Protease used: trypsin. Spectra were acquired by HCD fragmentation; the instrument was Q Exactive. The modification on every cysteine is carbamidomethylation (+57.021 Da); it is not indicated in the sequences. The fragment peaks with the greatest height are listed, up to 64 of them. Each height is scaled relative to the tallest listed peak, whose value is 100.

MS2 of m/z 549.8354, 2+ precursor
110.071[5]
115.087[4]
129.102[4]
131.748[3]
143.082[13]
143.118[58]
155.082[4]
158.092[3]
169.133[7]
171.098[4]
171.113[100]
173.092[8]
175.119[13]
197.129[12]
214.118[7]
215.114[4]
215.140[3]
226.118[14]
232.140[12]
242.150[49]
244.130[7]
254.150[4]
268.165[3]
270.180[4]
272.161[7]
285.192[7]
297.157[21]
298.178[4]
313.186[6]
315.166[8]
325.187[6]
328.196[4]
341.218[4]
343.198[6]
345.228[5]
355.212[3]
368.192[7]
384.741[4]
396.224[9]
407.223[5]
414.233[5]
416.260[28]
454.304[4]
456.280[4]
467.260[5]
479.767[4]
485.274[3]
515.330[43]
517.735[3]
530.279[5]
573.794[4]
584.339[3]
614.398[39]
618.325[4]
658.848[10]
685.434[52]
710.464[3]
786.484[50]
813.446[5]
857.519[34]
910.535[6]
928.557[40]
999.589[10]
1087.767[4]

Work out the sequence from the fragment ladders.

The precursor ion (m/z 549.8354, charge 2+) has a neutral mass of 1097.656 Da.

The y-ion series, read from the C-terminus, with a start of 19.018 (water plus a proton):
y1 175.119: +156.101 = R
y2 232.140: +57.021 = G
y3 345.228: +113.088 = L/I
y4 416.260: +71.032 = A
y5 515.330: +99.070 = V
y6 614.398: +99.068 = V
y7 685.434: +71.036 = A
y8 786.484: +101.050 = T
y9 857.519: +71.035 = A
y10 928.557: +71.038 = A
y11 999.589: +71.032 = A
Interval from the last y ion to the full peptide (MH+): 99.07 = V

The b ladder begins at 1.007 (a proton) and is read from the N-terminus:
b2 171.113: +170.106 = a gap (could be A + V, or G + L/I, in either order)
b3 242.150: +71.037 = A
b4 313.186: +71.036 = A
b5 414.233: +101.047 = T
b6 485.274: +71.041 = A
b7 584.339: +99.065 = V

VAAATAVVAIGR is the matched peptide, and its calculated mass is 1097.656 Da. Note that the steps do not separate L from I.

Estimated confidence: very high, 99%
Interpreted peaks: 115.087 AA-CO internal | 143.082 AA internal | 143.118 a2 | 155.082 AT-H2O internal | 158.092 y1-NH3 | 171.113 b2 | 173.092 AT internal | 175.119 y1 | 214.118 AAA internal | 215.114 y2-NH3 | 226.118 AAT-H2O internal | 232.140 y2 | 242.150 b3 | 244.130 AAT internal | 254.150 TAV-H2O internal | 270.180 AVV internal | 272.161 TAV internal | 285.192 a4 | 313.186 b4 | 315.166 AAAT internal | 328.196 y3-NH3 | 341.218 AVVA internal | 343.198 ATAV internal | 345.228 y3 | 384.741 y8-H2O²⁺ | 396.224 b5-H2O | 414.233 b5 | 416.260 y4 | 467.260 b6-H2O | 485.274 b6 | 515.330 y5 | 584.339 b7 | 614.398 y6 | 685.434 y7 | 786.484 y8 | 857.519 y9 | 928.557 y10 | 999.589 y11